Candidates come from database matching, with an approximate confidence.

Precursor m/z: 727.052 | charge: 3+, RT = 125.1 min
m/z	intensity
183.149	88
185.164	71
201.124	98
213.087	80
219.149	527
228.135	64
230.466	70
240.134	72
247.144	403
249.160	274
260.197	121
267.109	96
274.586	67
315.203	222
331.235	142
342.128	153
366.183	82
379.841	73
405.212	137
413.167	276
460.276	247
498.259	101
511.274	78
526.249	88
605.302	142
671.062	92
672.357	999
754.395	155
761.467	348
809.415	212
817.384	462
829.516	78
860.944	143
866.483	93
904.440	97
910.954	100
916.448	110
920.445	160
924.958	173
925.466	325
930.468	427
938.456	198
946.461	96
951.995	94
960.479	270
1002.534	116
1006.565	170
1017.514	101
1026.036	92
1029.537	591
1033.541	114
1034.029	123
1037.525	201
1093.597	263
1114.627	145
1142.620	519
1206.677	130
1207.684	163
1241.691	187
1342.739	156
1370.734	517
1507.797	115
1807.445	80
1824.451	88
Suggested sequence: IYGDRPDLVLVEHPDEALK
Estimated confidence: high, 99%
Elemental formula: C98H155N25O31
Theoretical neutral mass: 2178.1321 Da
Matched intensity: 64%
Backbone bonds with an ion: 13 of 18
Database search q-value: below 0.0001
Source protein: UDP-glucose 6-dehydrogenase (CT1177, Q8KD77)
Location: 366-384
Organism: Chlorobaculum tepidum
Stretches of unproven order: G3-R5, P6-D7, P14-D15, L18-K19
Peak labels:
m/z 260.197: y2+
m/z 331.235: y3+
m/z 460.276: y4+
m/z 672.357: y6+
m/z 809.415: y7+
m/z 405.212: y7++
m/z 938.456: y8+
m/z 1037.525: y9+
m/z 951.995: y17++
m/z 1033.541: y18++
m/z 605.302: b5+
m/z 817.384: b7+
m/z 930.468: b8+
m/z 1029.537: b9+
m/z 1142.620: b10+
m/z 1241.691: b11+
m/z 1370.734: b12+
m/z 1507.797: b13+
m/z 754.395: b13++
m/z 924.958: b16++
m/z 960.479: b17++
m/z 920.445: y8-H2O+
m/z 916.448: b16-NH3++
m/z 249.160: a2+
m/z 1114.627: a10+
m/z 1342.739: a12+
m/z 213.087: int. PD
m/z 267.109: int. EH
m/z 342.128: int. PDE
m/z 413.167: int. PDEA
m/z 526.249: int. PDEAL
m/z 925.466: b16++ isotope

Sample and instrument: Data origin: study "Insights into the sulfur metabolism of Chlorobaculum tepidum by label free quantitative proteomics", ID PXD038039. Sample species: Chlorobaculum tepidum TLS. Sample details: material: whole cell lysate; time: 40 hours post incubation. Enzyme used for proteolysis: trypsin. Fragmented by HCD.